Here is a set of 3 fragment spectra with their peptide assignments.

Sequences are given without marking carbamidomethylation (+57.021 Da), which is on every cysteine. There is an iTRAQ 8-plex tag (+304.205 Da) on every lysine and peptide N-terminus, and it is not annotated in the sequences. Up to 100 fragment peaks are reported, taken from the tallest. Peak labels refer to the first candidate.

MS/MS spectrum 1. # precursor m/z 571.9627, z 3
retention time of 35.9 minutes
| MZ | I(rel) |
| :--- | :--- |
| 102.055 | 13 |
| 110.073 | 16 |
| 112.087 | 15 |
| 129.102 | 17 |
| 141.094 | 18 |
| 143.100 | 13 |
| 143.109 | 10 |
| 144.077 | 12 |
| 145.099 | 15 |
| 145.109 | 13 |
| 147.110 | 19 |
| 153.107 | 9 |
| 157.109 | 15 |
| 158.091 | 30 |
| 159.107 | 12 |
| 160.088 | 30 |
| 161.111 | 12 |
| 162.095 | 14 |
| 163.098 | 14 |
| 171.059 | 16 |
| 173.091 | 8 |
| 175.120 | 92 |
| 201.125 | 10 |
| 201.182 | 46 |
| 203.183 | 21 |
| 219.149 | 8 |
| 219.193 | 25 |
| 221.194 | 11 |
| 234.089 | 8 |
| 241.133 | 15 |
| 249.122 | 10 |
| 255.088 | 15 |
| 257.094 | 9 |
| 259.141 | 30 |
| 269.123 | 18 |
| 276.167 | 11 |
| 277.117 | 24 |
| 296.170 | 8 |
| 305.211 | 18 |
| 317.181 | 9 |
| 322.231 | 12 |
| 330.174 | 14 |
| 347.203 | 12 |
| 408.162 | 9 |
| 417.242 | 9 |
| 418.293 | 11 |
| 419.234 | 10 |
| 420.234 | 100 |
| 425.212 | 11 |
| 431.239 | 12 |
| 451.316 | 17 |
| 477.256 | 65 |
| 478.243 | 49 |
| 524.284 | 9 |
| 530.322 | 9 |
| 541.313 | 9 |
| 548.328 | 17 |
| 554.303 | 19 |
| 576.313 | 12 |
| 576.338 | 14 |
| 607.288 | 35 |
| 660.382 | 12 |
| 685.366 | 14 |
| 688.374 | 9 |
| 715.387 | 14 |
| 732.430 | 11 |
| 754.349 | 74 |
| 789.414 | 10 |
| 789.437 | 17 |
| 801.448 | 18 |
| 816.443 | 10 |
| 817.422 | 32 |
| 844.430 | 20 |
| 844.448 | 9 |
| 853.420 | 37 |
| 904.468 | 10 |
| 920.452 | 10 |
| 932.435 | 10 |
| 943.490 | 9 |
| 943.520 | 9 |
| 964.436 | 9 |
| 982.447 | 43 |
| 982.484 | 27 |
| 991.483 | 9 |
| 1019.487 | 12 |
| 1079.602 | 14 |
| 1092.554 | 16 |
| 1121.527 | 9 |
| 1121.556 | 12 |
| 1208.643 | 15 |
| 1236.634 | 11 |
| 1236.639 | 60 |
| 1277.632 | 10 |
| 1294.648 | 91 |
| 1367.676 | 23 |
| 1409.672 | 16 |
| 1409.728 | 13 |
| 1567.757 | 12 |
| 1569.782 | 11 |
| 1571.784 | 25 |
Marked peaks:
175.12,y1
276.17,y2
347.20,y3
478.24,y4
607.29,y5
754.35,y6
853.42,y7
982.48,y8
1294.65,y11
420.23,b1
477.26,b2
576.34,b3
732.43,b4
431.24,b5(2+)
554.30,b7(2+)
1236.64,b8
1367.68,b9
157.11,y1-H2O
158.09,y1-NH3
259.14,y2-NH3
330.17,y3-NH3
1121.53,y9-NH3
1277.63,y11-NH3
844.45,b5-NH3
943.52,b6-NH3
548.33,a3
173.09,int AT
249.12,int FE-CO
277.12,int FE
102.06,imm(E)
112.09,imm(R-NH3)
305.21,tag ion
Peptide: DGVREVFEMATR (near certain, 99%)
Elemental formula: C66[13C]7H120N21[15N]O23S; Precursor mass error: -9.3 ppm; Backbone bonds with an ion: 11 of 11

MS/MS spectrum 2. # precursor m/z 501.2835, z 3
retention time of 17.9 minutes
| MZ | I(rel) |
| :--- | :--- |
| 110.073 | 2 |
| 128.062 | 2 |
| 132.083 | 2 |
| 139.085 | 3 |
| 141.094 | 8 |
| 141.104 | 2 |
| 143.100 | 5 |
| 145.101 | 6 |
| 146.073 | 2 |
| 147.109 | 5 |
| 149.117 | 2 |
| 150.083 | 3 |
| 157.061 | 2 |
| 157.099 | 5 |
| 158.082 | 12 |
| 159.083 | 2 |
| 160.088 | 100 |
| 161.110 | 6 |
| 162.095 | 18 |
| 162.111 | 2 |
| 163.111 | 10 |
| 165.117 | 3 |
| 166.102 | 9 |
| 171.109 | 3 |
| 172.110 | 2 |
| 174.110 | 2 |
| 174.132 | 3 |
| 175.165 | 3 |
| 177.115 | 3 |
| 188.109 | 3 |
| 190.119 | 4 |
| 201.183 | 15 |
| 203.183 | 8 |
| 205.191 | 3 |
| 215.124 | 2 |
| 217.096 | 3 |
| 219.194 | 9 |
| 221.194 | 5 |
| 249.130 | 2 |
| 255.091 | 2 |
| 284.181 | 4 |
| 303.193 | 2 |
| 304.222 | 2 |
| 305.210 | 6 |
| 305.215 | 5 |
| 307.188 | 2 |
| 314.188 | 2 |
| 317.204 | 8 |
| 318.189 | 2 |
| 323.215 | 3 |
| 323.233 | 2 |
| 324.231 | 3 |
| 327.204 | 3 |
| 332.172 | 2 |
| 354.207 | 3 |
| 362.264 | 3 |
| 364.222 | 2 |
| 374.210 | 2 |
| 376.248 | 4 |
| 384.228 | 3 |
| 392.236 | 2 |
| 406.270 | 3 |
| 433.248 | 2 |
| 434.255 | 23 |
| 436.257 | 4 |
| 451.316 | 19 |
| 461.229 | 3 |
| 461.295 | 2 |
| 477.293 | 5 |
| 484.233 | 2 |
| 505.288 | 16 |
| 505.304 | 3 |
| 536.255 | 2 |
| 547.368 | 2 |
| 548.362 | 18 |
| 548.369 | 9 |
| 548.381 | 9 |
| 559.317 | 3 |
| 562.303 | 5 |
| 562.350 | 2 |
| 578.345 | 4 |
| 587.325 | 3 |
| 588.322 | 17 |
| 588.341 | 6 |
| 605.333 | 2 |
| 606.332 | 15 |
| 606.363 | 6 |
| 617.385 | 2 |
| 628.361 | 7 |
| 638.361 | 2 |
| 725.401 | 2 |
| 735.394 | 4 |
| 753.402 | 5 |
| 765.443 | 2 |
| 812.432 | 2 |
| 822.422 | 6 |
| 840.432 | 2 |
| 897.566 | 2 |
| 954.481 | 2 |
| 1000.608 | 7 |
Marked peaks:
451.32,y1
548.37,y2
434.26,b1
505.29,b2
606.33,b3
753.40,b4
840.43,b5
954.48,b6
588.32,b3-H2O
735.39,b4-H2O
822.42,b5-H2O
477.29,a2
578.35,a3
305.21,tag ion
Peptide: EATFSNPK (near certain, 99%)
Elemental formula: C53[13C]14H108N16[15N]2O20; Precursor mass error: -7.4 ppm; Backbone bonds with an ion: 7 of 7

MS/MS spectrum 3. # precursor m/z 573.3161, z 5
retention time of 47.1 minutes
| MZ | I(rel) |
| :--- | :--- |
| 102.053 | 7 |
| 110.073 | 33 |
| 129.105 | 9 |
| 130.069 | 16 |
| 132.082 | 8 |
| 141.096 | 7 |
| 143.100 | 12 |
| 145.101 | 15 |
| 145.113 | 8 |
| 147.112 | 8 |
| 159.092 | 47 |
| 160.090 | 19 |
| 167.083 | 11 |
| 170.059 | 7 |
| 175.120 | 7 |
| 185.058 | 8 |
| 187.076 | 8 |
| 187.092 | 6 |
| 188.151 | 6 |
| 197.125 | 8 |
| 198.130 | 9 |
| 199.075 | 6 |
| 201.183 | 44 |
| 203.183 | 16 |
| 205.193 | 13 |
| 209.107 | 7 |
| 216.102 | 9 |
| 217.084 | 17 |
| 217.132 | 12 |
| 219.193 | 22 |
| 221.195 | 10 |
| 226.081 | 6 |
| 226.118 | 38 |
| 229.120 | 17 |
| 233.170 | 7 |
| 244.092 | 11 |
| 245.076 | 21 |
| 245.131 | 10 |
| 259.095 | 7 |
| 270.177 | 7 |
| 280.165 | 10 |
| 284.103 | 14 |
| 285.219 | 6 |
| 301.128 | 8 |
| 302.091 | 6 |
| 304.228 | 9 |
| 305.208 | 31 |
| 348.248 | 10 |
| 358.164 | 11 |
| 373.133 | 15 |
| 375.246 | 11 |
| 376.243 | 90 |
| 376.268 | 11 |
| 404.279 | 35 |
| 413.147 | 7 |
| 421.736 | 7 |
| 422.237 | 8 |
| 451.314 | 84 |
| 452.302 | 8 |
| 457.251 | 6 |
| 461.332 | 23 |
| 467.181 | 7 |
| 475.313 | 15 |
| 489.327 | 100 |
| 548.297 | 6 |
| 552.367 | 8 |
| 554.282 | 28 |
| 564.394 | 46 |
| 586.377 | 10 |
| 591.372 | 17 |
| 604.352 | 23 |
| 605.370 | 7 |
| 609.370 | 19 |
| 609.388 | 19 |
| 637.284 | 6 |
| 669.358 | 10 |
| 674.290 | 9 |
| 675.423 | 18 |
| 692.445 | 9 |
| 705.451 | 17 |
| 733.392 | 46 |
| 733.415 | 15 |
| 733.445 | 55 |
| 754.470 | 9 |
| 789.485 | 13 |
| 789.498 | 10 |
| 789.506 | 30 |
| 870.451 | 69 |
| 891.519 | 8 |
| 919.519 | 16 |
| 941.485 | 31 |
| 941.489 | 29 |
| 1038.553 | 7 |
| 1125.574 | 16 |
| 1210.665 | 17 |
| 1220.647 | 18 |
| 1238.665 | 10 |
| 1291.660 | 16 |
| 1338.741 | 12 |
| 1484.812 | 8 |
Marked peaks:
451.31,y1
552.37,y2
609.39,y3
404.28,b1
475.31,b2
604.35,b3
733.39,b4
870.45,b5
941.49,b6
1038.55,b7
1125.57,b8
1238.67,b9
669.36,b10(2+)
1484.81,b11
591.37,y3-H2O
705.45,y4-NH3
891.52,y6-NH3
554.28,b8-H2O(2+)
1220.65,b9-H2O
1210.67,a9
102.05,imm(E)
110.07,imm(H)
305.21,tag ion
Peptide: VAEEHAPSIVFIDEIDAIGTK (near certain, 99%)
Elemental formula: C115[13C]14H208N30[15N]2O40; Precursor mass error: -6.8 ppm; Backbone bonds with an ion: 14 of 20

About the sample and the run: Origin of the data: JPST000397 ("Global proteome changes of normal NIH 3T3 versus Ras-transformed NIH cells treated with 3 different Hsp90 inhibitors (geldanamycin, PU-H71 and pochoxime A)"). The sample was obtained from Mus musculus. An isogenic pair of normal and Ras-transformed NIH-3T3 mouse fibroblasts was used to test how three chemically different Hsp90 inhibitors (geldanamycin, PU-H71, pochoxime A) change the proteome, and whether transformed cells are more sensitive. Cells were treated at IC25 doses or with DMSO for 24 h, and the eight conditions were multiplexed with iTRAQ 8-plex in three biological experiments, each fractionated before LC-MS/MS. Proteins were proteolysed with trypsin. MS used: TripleTOF 5600.